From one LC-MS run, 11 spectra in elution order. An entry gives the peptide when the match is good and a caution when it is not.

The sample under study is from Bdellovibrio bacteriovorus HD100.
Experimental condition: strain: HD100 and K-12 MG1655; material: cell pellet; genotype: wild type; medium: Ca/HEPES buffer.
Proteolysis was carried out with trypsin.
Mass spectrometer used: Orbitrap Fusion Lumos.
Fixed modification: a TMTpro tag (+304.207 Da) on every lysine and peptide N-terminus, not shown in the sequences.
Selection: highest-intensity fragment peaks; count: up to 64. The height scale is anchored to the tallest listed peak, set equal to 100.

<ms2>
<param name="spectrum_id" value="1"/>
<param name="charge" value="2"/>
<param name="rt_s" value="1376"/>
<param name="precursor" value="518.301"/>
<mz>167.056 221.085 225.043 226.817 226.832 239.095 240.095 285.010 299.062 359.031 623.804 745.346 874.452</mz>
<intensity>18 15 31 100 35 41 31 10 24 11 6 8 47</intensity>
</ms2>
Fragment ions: nothing assigned
Likeliest peptide: unassigned

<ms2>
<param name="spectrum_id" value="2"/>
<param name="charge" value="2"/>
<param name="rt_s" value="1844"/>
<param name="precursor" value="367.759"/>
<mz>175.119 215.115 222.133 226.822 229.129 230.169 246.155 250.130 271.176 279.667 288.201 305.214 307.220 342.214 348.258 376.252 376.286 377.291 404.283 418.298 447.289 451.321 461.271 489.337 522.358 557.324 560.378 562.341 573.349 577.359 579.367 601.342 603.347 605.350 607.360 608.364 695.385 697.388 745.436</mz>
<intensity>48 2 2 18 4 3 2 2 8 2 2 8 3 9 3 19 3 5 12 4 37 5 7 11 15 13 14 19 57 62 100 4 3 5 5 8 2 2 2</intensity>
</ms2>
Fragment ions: nothing assigned
Likeliest peptide: no reliable match

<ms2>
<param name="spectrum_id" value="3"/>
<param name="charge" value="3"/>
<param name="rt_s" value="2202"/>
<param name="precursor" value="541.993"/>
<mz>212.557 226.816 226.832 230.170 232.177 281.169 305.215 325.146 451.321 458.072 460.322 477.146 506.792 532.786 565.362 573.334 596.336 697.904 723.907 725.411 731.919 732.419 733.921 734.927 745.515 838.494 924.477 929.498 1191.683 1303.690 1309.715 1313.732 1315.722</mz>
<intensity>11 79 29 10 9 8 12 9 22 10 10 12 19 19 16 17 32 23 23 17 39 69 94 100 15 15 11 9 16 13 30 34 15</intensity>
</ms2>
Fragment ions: nothing assigned
Likeliest peptide: no reliable match

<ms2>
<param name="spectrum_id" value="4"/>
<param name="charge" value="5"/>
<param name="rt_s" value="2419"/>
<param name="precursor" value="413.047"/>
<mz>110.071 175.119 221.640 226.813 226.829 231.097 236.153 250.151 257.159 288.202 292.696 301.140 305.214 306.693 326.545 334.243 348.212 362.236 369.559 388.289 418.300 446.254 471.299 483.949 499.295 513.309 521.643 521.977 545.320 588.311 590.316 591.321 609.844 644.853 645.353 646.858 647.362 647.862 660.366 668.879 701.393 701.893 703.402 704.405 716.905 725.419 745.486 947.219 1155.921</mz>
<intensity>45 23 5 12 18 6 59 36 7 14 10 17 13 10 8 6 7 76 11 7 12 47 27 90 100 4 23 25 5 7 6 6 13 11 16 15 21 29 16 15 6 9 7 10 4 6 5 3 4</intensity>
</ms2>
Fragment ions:
- 175.119: y1
- 288.202: y4(3+)
- 326.545: y5(3+)
- 369.559: y6(3+)
- 668.879: y8(2+)
- 446.254: y8(3+)
- 725.419: y9(2+)
- 483.949: y9(3+)
- 521.643: y10(3+)
- 362.236: b1
- 499.295: b2
- 250.151: b2(2+)
- 306.693: b3(2+)
- 545.320: y6-NH3(2+)
- 609.844: y7-NH3(2+)
- 660.366: y8-NH3(2+)
- 716.905: y9-NH3(2+)
- 334.243: a1
- 471.299: a2
- 231.097: int. TE
- 110.071: imm(H)
- 305.214: cleaved tag
- 521.977: y10(3+)+i
Likeliest peptide: GHILTEEDKVRR, probability 90%
Calculated mass: 2060.1988 Da
Share of listed intensity explained: 66%
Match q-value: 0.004
Protein: Coproporphyrinogen-III oxidase (hemN, Q6MHT5)
Order not fixed by the main ion series: T5-E6, K9-R11

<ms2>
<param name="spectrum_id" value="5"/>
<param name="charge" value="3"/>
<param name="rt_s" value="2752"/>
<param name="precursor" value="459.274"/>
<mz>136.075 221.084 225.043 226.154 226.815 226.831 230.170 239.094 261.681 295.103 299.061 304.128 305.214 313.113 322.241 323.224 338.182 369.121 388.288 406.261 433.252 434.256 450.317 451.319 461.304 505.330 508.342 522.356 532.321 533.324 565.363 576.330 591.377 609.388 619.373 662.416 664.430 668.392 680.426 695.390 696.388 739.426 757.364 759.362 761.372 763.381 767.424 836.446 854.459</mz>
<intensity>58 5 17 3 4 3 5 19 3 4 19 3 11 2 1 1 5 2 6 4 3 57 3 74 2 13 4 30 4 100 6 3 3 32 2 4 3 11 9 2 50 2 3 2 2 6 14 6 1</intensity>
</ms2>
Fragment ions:
- 451.319: y1
- 522.356: y2
- 261.681: y2(2+)
- 609.388: y3
- 680.426: y4
- 434.256: b1
- 533.324: b2
- 696.388: b3
- 767.424: b4
- 854.459: b5
- 591.377: y3-H2O
- 662.416: y4-H2O
- 836.446: b5-H2O
- 406.261: a1
- 505.330: a2
- 668.392: a3
- 739.426: a4
- 136.075: imm(Y)
- 305.214: cleaved tag
Likeliest peptide: EVYASAK, probability 85%; or none of these, probability 15%
Calculated mass: 1374.8004 Da
Share of listed intensity explained: 77%
Order not fixed by the main ion series: none

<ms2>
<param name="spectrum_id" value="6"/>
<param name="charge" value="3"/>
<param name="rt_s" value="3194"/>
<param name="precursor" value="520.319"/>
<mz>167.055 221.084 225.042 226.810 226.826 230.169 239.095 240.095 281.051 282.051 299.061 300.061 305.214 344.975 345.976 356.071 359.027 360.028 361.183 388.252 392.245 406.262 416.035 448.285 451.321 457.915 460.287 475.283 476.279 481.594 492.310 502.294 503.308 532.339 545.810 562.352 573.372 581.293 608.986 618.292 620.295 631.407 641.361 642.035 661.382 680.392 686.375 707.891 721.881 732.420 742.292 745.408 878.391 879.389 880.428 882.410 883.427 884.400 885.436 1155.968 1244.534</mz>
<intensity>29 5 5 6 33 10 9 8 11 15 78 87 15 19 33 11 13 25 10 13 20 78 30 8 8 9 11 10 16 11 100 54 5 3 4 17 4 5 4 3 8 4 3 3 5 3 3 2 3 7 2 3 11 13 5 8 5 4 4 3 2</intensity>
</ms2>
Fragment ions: nothing assigned
Likeliest peptide: no peptide assigned

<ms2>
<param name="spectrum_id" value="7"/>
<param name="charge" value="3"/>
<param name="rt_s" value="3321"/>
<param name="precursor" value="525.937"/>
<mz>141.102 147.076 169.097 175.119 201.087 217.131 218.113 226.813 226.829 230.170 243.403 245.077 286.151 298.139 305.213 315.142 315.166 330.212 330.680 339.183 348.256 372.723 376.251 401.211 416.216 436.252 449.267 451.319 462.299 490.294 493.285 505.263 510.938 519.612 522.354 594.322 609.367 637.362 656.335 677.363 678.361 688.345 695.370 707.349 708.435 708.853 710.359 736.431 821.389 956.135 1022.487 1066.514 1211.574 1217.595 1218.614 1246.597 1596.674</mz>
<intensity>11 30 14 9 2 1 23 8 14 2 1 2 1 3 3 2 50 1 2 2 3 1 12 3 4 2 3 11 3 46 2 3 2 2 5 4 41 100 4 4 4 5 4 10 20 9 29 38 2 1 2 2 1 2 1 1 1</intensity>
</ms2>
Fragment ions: nothing assigned
Likeliest peptide: no confident match

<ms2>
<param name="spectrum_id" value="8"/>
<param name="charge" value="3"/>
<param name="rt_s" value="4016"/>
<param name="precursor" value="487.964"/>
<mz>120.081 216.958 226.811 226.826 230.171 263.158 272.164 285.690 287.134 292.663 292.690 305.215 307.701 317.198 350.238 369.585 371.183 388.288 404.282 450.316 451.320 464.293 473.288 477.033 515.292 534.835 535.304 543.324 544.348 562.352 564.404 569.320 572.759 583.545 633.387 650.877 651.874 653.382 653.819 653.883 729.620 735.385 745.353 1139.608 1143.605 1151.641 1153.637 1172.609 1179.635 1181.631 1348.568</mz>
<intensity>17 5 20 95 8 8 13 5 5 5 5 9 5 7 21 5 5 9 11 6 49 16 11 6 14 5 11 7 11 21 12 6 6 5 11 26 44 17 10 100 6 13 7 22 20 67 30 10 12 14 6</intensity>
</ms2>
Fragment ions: nothing assigned
Likeliest peptide: none found

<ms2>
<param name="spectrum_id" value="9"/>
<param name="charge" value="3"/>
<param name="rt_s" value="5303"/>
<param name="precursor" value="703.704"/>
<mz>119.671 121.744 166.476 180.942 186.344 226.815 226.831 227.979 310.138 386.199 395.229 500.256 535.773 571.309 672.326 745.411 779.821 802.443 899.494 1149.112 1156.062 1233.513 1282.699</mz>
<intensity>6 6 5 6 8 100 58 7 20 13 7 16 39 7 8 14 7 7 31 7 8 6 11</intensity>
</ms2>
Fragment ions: nothing assigned
Likeliest peptide: no reliable match

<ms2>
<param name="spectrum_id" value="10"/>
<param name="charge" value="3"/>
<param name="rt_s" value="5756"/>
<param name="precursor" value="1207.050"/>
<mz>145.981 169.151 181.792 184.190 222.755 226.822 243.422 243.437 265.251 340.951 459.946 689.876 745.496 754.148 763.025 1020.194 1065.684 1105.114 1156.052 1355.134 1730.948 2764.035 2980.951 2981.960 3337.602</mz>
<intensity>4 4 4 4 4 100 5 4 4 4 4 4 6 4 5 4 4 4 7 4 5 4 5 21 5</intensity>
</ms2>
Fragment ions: nothing assigned
Likeliest peptide: unassigned

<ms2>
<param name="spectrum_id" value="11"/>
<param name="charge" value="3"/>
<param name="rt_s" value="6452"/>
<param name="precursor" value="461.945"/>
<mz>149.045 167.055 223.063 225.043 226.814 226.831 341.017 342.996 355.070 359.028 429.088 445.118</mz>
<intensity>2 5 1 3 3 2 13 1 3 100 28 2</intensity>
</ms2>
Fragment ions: nothing assigned
Likeliest peptide: none found